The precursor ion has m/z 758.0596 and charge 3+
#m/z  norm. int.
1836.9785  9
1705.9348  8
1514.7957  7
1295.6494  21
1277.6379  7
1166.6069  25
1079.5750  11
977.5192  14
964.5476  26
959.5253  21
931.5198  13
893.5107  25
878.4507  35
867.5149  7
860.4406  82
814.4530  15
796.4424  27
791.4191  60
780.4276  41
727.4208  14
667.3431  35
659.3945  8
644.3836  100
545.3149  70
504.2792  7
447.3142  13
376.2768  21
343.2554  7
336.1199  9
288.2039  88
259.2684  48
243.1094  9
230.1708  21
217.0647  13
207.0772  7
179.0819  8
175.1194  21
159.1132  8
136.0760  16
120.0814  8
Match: (+229.16)-LSDVM(+15.99)SVESDALIYTDIR
ID confidence: confident, 99%
Modifications: a TMT 6/10/11-plex tag on the N-terminus and oxidation on M5 | Formula: C95[13C]4H163N22[15N]O35S | Calculated monoisotopic mass: 2271.1507 Da | Backbone bonds with an ion: 15 of 17 | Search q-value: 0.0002 | From protein: 4-hydroxy-tetrahydrodipicolinate reductase (dapB, A3F364) | Organism: Bacillus subtilis | Stretches of unproven order: S2-D3, T15-D16
What each peak is: 136.0760 -> immonium Y, 175.1194 -> y1, 230.1708 -> intact tag, 288.2039 -> y2, 343.2554 -> b1, 504.2792 -> y4, 545.3149 -> b3, 644.3836 -> b4, 667.3431 -> y5, 727.4208 -> b5-CH4SO, 780.4276 -> y6, 791.4191 -> b5, 814.4530 -> b6-CH4SO, 860.4406 -> b6-H2O, 878.4507 -> b6, 893.5107 -> y7, 964.5476 -> y8, 977.5192 -> b7, 1079.5750 -> y9, 1166.6069 -> y10, 1277.6379 -> y11-H2O, 1295.6494 -> y11

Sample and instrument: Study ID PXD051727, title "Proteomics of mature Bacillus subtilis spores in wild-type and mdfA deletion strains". The origin of the sample is Bacillus subtilis PY79. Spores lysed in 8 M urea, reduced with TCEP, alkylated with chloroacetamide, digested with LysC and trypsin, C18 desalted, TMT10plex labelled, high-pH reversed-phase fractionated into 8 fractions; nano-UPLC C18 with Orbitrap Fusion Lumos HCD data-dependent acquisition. Experimental condition: strain: PY79; material: mature spores; extract: high pH reversed-phase peptide fraction; fraction: 2. Proteolysis: trypsin.